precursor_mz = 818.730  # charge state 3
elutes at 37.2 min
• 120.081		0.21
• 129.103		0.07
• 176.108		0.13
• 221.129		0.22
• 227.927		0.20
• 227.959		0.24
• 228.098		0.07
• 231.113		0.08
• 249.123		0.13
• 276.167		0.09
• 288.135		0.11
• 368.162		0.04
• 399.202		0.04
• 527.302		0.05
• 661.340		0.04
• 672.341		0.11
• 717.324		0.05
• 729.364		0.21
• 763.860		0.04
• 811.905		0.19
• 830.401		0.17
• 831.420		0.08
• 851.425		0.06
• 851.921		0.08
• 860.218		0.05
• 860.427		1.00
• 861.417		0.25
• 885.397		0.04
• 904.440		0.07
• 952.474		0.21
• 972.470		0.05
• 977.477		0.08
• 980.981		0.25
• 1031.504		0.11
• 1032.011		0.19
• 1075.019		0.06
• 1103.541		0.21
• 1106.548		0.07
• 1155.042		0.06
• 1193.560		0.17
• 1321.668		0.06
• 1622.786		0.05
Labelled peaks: {"Imm-F": 120.081, "a2": 221.129, "b2-H2O": 231.113, "b2": 249.123, "b3-H2O": 288.135, "int. PPGF": 399.202, "int. PPGFK": 527.302, "y12^2": 661.340, "y6": 672.341, "b8-H2O": 717.324, "y7": 729.364, "y15^2": 811.905, "y8": 830.401, "y16-H2O^2": 851.425, "y16-NH3^2": 851.921, "y16^2": 860.427, "y18^2": 952.474, "y19-NH3^2": 972.470, "y9": 977.477, "y19^2": 980.981, "y20^2": 1031.504, "y20^2 13C": 1032.011, "y21^2": 1075.019, "y22^2": 1103.541, "y11": 1193.560, "y12": 1321.668, "y15": 1622.786}
Matches:
  FTGSTGPSPPGFKSEFTGPQNTGR	0.99
Chemical formula: C108H160N30O36 | Monoisotopic mass: 2453.1612 Da | Matched intensity: 74% | Bond coverage: 13 of 23 | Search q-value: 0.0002

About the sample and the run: The study's record names Mus musculus and Heterocephalus glaber. Tissue homogenized in RIPA, SDS-PAGE, gel bands (22-65 kDa) excised, reduced, alkylated, trypsin digested, StageTip cleanup; nanoLC C18 on Orbitrap Exploris 480 with FAIMS (-40/-60 V), DDA top 12. Digestion enzyme: trypsin. Instrument: Orbitrap Exploris 480, HCD.